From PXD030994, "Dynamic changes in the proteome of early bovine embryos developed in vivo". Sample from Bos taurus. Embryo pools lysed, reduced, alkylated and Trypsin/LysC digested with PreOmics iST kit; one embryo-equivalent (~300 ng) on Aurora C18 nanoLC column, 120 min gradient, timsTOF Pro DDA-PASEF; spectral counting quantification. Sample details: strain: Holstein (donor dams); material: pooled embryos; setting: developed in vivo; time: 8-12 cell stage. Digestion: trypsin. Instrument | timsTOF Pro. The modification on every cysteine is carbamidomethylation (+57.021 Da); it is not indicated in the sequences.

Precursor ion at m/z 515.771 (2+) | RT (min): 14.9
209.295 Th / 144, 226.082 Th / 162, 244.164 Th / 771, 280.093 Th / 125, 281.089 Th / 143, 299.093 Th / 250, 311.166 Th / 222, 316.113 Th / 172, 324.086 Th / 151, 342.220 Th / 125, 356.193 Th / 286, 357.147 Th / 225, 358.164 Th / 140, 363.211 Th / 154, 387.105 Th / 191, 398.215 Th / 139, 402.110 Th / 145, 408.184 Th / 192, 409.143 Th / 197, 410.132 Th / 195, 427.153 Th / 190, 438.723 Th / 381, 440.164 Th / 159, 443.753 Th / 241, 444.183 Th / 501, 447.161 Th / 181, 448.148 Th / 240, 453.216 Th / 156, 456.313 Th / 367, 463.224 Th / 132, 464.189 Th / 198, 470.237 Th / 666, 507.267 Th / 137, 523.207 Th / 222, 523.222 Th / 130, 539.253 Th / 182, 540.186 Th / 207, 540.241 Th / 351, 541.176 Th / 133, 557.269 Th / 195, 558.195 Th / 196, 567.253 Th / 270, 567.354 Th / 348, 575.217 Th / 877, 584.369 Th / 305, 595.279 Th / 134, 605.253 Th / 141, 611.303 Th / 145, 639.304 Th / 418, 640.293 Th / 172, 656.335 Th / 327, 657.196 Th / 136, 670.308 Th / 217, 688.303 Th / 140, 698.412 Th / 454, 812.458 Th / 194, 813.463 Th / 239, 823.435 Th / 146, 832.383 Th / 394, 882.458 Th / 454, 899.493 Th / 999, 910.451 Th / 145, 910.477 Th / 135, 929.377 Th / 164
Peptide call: MSNNQIVPK (99%)
Elemental formula: C43H75N13O14S
Calculated mass: 1029.5277 Da
Bond coverage: 7 of 8
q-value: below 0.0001
Species: Bos taurus
Neutral mass: 1029.527 Da
Order not fixed by the main ion series: P8-K9
Identified fragments: 899.493 = y(8) | 575.217 = b(5) | 244.164 = y(2) | 698.412 = y(6) | 882.458 = y(8)-NH3 | 456.313 = y(4) | 567.354 = y(5)-NH3 | 584.369 = y(5) | 357.147 = internal-NNQ | 558.195 = b(5)-NH3 | 812.458 = y(7) | 447.161 = b(4) | 688.303 = b(6) | 398.215 = y(7)-NH3 2+